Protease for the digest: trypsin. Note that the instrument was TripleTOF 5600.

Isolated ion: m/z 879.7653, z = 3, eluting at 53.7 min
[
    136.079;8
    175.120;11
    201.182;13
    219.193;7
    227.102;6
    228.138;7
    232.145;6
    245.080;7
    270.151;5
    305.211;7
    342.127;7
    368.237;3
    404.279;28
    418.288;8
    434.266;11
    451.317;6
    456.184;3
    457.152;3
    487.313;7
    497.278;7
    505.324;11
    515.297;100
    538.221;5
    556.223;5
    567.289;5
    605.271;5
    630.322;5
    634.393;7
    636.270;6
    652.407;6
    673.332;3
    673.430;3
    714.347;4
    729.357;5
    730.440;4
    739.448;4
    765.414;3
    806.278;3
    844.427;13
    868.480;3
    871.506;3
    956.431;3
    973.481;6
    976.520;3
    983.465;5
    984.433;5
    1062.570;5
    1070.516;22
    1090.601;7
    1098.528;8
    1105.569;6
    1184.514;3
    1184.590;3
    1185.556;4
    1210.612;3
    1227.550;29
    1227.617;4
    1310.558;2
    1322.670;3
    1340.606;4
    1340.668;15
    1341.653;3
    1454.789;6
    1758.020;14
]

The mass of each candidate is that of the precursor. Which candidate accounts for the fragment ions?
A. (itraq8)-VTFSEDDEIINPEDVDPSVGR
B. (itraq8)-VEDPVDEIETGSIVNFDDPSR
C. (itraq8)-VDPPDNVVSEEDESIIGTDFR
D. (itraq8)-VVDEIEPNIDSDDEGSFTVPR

Selected: A, (itraq8)-VTFSEDDEIINPEDVDPSVGR. Number of matched b and y ions: 12 for A, 2 for B, 2 for C and 3 for D.

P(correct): 99%
Peak labels:
175.120 → y1
227.102 → int(PE)
228.138 → int(IN)
232.145 → y2
245.080 → int(ED)
404.279 → b1
487.313 → b2-H2O
497.278 → y5-H2O
505.324 → b2
515.297 → y5
630.322 → y6
634.393 → b3-H2O
652.407 → b3
844.427 → y8
868.480 → b5
956.431 → y9-NH3
973.481 → y9
984.433 → y18-H2O²⁺
1070.516 → y10
1098.528 → b7
1227.550 → b8
1322.670 → b9-H2O
1340.668 → b9